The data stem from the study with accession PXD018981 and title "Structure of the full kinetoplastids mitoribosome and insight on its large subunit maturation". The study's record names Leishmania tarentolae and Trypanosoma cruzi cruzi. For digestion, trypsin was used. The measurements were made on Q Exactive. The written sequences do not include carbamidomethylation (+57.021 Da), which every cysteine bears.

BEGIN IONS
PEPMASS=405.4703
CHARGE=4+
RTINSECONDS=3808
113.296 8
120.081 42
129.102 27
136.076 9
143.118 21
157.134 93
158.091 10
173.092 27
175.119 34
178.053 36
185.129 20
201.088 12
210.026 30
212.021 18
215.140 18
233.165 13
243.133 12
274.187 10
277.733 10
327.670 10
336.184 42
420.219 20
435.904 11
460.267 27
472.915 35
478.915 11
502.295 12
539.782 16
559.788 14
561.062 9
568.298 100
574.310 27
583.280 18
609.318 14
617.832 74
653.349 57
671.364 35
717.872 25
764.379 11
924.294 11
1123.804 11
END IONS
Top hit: ALEAVGNRHPNWVR
Probability: 99%
Theoretical neutral mass: 1617.8488 Da
Precursor error: +2.0 ppm
Intensity explained: 67%
Bonds covered: 10 of 13
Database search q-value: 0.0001
Order not shown by the fragments: A1-L2, N7-H9
Peak labels:
- 175.12: y1
- 274.19: y2
- 460.27: y3
- 574.31: y4
- 671.36: y5
- 336.18: y5^2
- 539.78: y8^2
- 568.30: y9^2
- 617.83: y10^2
- 653.35: y11^2
- 435.90: y11^3
- 717.87: y12^2
- 478.92: y12^3
- 185.13: b2
- 158.09: y1-NH3
- 327.67: y5-NH3^2
- 559.79: y9-NH3^2
- 609.32: y10-NH3^2
- 157.13: a2
- 173.09: EA-CO internal
- 201.09: EA internal
- 215.14: LE-CO internal
- 243.13: LE internal